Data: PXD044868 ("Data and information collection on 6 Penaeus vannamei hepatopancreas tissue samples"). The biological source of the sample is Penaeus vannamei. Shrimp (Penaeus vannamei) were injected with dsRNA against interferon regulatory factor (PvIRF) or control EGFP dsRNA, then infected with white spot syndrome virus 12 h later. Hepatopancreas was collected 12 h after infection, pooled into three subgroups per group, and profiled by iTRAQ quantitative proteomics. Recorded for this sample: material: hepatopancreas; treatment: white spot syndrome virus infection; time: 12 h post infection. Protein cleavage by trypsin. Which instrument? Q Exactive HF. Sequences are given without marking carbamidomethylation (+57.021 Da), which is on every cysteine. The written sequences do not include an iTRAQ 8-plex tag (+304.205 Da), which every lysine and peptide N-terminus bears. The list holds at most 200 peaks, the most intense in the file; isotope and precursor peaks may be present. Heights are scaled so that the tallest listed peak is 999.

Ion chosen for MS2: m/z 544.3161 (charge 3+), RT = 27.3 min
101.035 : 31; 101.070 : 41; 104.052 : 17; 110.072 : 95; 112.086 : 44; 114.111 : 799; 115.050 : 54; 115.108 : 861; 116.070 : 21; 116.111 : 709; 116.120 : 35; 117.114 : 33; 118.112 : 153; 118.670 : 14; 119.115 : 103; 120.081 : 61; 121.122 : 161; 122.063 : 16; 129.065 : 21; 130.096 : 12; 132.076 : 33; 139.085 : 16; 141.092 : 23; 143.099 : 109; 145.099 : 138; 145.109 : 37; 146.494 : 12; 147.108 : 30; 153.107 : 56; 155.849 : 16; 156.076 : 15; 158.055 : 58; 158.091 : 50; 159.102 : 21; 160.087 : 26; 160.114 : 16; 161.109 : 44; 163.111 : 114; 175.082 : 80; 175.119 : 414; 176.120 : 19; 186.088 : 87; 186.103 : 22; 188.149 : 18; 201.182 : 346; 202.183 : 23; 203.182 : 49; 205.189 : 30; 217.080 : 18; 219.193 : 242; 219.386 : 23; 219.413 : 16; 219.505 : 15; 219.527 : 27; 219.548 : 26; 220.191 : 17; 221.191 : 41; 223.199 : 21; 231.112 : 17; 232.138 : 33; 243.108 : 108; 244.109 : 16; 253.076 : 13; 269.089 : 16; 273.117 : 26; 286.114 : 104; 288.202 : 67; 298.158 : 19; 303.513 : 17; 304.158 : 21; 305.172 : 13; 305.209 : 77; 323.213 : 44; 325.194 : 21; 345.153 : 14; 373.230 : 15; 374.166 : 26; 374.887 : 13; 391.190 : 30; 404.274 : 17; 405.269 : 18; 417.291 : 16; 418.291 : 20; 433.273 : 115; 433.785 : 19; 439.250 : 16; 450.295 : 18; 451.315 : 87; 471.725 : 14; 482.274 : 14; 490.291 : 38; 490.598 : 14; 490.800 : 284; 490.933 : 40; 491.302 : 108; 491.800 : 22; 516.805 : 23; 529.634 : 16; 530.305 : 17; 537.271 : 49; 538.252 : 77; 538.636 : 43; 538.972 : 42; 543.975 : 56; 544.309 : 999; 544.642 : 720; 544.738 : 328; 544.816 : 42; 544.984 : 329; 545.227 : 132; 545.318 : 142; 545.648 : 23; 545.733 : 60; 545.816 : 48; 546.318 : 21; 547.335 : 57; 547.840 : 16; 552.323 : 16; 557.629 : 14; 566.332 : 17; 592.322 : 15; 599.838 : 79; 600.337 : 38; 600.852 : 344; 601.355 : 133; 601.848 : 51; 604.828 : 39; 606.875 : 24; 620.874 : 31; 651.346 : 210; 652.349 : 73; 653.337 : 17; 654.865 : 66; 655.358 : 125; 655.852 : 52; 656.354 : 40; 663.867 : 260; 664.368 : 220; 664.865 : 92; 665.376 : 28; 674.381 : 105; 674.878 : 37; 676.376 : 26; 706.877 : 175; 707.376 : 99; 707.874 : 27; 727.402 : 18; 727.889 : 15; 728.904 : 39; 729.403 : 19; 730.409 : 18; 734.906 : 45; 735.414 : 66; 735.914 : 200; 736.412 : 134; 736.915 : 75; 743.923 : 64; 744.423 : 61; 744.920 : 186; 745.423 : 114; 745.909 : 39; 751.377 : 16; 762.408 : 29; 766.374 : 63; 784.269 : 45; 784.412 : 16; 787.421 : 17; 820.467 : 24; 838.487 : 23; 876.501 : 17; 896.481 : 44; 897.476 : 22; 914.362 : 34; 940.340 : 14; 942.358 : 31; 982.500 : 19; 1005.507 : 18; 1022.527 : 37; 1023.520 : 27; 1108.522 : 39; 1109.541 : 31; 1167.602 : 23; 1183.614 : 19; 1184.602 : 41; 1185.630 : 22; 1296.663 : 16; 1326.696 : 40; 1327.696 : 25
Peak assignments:
* 101.070 = imm Q
* 112.086 = imm R-NH3
* 114.111 = reporter
* 115.108 = reporter
* 116.111 = reporter
* 116.120 = reporter
* 117.114 = reporter
* 118.112 = reporter
* 119.115 = reporter
* 121.122 = reporter
* 158.091 = y1-NH3
* 175.119 = y1
* 176.120 = y1 13C
* 304.158 = y2
* 305.209 = cleaved tag
* 374.166 = y3-NH3
* 391.190 = y3
* 405.269 = a1
* 433.273 = b1
* 490.800 = b3(2+)
* 491.302 = b3(2+) 13C
* 491.800 = b3(2+) 13C2
* 538.252 = y4
* 538.636 = prec-NH3(3+)
* 538.972 = prec-NH3(3+) 13C
* 547.335 = b4(2+)
* 547.840 = b4(2+) 13C
* 599.838 = y7(2+)
* 600.337 = y7(2+) 13C
* 620.874 = b5(2+)
* 651.346 = y5
* 652.349 = y5 13C
* 728.904 = b7(2+)
* 729.403 = b7(2+) 13C
* 766.374 = y6
Candidates, best first:
1. QKDIFSER	0.99
Molecular formula: C58[13C]14H119N19[15N]2O21 | Precursor error: -2.1 ppm | Cleavages seen: 7 of 7 | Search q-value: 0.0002 | From protein: Succinate--CoA ligase [ADP-forming] subunit beta, mitochondrial (C7M84_000500, A0A3R7SY44) | Location: 272-279 | Precursor neutral mass: 1629.926 Da